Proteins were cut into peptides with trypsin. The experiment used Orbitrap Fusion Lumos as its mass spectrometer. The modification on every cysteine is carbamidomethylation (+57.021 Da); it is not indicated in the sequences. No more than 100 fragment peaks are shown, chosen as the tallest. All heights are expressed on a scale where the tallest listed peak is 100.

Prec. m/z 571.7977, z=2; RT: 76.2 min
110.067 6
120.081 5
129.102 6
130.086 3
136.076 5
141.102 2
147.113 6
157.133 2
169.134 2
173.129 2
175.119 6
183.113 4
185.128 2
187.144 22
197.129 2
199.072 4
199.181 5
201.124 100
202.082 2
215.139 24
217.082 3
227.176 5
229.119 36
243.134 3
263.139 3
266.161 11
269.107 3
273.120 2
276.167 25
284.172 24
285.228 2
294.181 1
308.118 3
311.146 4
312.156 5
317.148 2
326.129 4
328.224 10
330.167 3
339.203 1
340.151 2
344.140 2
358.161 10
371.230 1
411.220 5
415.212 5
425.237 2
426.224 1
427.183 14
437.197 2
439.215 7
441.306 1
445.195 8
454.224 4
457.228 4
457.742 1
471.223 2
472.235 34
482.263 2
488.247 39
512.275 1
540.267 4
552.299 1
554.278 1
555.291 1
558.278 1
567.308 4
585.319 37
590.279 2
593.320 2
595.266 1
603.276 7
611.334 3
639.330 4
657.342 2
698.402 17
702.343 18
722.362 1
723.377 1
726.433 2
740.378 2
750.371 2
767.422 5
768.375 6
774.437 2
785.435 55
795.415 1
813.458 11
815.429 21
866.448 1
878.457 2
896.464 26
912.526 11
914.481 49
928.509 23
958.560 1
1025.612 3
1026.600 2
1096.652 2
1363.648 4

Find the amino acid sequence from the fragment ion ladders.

The precursor, m/z 571.7977 with charge state 2+, has neutral mass 1141.581 Da.

From a start of water plus a proton (19.018), the y ions read from the C-terminal end:
y1 147.113: +128.095 = K
y2 284.172: +137.059 = H
y3 415.212: +131.040 = M
y4 472.235: +57.023 = G
y5 585.319: +113.084 = L/I
y6 698.402: +113.083 = L/I
y7 785.435: +87.033 = S
y8 914.481: +129.046 = E
From: last y ion; to: whole peptide (MH+); difference: 228.11 = a gap (could be D + L/I, or E + V, or M + P, in either order)

b fragments, read from the N-terminus, starting with one proton (1.007):
b2 229.119: +228.112 = a gap (could be D + L/I, or E + V, or M + P, in either order)
b3 358.161: +129.042 = E
b4 445.195: +87.034 = S
b5 558.278: +113.083 = L/I

That gives [gap 228.112]ESLLGMHK; these steps do not settle the rest. L stands for leucine or isoleucine, which have the same mass.

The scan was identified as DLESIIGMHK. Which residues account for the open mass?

Gap 228.112 -> DL (228.111)
Calculated mass 1141.580 Da; observed 1141.581 Da.

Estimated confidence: 0.99
Annotated peaks: [(147.11, "y1 +K"), (284.17, "y2 +H"), (415.21, "y3 +M"), (472.24, "y4 +G"), (585.32, "y5 +I"), (698.40, "y6 +I"), (785.44, "y7 +S"), (914.48, "y8 +E"), (457.74, "y8^2"), (229.12, "b2 +DL"), (358.16, "b3 +E"), (445.20, "b4 +S"), (558.28, "b5 +I"), (129.10, "y1-18"), (130.09, "y1-17"), (266.16, "y2-18"), (454.22, "y4-18"), (767.42, "y7-18"), (896.46, "y8-18"), (340.15, "b3-18"), (427.18, "b4-18"), (540.27, "b5-18"), (201.12, "a2"), (330.17, "a3"), (199.07, "internal ES-18"), (199.18, "internal II-28"), (217.08, "internal ES"), (227.18, "internal II"), (243.13, "internal LE"), (269.11, "internal MH"), (326.13, "internal GMH"), (371.23, "internal SIIG"), (439.22, "internal IGMH")]
Probable co-eluting peptide: TLLLVDPDTR/2 at m/z 571.82, with y1 175.12, b2 215.14, y2 276.17, b3 328.22, b4 441.31, y4 488.25, y5 603.28, y6 702.34, y7 815.43, y8 928.51